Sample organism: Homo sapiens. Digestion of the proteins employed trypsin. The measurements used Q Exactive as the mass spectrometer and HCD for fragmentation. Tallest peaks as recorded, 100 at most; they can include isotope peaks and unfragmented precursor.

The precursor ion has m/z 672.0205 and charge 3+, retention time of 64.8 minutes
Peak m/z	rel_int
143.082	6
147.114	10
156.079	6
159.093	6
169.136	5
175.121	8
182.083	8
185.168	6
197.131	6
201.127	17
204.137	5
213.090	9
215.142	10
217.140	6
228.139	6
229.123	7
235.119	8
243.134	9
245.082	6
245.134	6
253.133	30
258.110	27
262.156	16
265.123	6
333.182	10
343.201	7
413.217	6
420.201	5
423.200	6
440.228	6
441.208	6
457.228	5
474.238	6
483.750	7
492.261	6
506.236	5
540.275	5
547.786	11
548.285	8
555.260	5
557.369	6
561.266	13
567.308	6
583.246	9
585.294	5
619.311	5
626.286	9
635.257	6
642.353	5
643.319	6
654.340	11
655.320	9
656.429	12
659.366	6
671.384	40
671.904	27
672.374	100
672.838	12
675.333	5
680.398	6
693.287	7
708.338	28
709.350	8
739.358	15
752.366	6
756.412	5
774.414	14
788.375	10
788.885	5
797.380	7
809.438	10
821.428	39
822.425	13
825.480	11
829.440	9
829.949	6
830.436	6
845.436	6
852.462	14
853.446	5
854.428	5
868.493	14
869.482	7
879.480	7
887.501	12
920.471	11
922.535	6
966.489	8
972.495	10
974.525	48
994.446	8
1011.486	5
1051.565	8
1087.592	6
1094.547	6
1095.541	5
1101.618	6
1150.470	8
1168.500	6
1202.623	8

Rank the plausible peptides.
MTGHQALINQVLFSPDSR (prob. 99%)

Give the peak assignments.
175.12 y1, 262.16 y2, 474.24 y4, 483.75 b9(2+), 547.79 b10(2+), 548.29 b10(2+) isotope, 561.27 y5, 626.29 b6, 708.34 y6, 739.36 b7, 821.43 y7, 822.43 y7 isotope, 852.46 b8, 854.43 y15-NH3(2+), 920.47 y8, 966.49 b9, 1094.55 b10, 1095.54 b10 isotope